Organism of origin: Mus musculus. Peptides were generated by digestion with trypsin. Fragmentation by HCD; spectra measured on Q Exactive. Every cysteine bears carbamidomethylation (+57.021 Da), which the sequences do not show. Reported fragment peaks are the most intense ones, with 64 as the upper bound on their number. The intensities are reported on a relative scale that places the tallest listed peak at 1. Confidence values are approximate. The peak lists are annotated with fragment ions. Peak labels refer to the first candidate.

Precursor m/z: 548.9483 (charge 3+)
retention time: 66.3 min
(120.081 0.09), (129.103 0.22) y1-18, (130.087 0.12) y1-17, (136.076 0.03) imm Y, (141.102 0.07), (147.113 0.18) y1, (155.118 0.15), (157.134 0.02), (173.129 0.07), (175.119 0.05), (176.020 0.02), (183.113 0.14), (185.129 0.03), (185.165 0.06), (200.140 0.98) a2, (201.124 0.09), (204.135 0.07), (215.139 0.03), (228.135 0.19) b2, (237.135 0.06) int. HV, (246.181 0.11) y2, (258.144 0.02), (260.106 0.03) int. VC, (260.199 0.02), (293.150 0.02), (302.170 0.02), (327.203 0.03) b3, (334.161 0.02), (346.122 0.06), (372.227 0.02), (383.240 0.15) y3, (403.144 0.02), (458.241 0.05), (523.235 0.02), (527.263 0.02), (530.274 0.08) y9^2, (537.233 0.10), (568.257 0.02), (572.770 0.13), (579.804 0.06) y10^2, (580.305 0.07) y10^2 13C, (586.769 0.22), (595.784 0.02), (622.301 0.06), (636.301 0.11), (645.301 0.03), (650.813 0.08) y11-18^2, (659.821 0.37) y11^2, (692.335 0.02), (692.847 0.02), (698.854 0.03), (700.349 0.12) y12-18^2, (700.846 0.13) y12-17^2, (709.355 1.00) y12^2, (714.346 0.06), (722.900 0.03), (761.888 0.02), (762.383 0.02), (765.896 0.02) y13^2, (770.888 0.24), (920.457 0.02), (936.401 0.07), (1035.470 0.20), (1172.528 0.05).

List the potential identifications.
NIVCVGRNYADHVK - 99%

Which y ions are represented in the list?
y1, y2, y3, y9, y10, y11, y12 and y13.

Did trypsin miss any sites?
Yes, 1: after R7.